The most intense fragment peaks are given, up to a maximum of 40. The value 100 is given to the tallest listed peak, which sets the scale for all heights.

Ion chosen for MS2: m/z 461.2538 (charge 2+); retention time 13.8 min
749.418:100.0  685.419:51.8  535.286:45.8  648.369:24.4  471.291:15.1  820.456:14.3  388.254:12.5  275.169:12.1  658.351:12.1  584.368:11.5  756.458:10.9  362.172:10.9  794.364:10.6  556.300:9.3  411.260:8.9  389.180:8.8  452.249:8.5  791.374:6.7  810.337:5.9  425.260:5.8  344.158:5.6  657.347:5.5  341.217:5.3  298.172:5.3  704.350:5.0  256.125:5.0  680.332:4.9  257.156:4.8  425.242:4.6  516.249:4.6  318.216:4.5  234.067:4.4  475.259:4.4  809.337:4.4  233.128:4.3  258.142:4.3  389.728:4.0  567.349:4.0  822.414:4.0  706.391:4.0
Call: TATIM[Oxidation]IQK (prob. 0.99)
Modified residues: oxidation on M5; Elemental formula: C39H72N10O13S; Calculated monoisotopic mass: 920.5001 Da; Precursor error: -7.6 ppm; Share of listed intensity explained: 69%; Bonds covered: 6 of 7; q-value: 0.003; Protein: Unconventional myosin-Vb (MYO5B, Q9ULV0); Location: 766-773; Organism: Homo sapiens; Order taken from the database: Q7-K8
Fragment matches:
749.418:100.0[y(6)]  685.419:51.8[y(6)-64]  535.286:45.8[y(4)]  648.369:24.4[y(5)]  471.291:15.1[y(4)-64]  820.456:14.3[y(7)]  388.254:12.5[y(3)]  275.169:12.1[y(2)]  658.351:12.1[n/a]  584.368:11.5[n/a]  756.458:10.9[y(7)-64]  362.172:10.9[TIM[Oxidation] internal]  794.364:10.6[n/a]  556.300:9.3[n/a]  411.260:8.9[n/a]  389.180:8.8[M[Oxidation]IQ internal]  452.249:8.5[precursor-18(2+)]  791.374:6.7[n/a]  810.337:5.9[n/a]  425.260:5.8[n/a]  344.158:5.6[n/a]  657.347:5.5[n/a]  341.217:5.3[n/a]  298.172:5.3[n/a]  704.350:5.0[n/a]  256.125:5.0[b(3)-18]  680.332:4.9[n/a]  257.156:4.8[n/a]  425.242:4.6[n/a]  516.249:4.6[b(5)-18]  318.216:4.5[n/a]  234.067:4.4[n/a]  475.259:4.4[n/a]  809.337:4.4[n/a]  233.128:4.3[n/a]  258.142:4.3[y(2)-17]  389.728:4.0[n/a]  567.349:4.0[n/a]  822.414:4.0[n/a]  706.391:4.0[n/a]

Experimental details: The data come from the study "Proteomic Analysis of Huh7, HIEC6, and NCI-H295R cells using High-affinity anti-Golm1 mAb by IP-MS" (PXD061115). The sample was sourced from Homo sapiens. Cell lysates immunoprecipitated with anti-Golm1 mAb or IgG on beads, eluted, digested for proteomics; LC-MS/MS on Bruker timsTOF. Sample details: strain: NCI-H295R; treatment: control IgG pull-down; extract: immunoprecipitation. The protease here was trypsin. The instrument in this experiment was Bruker Daltonics timsTOF series.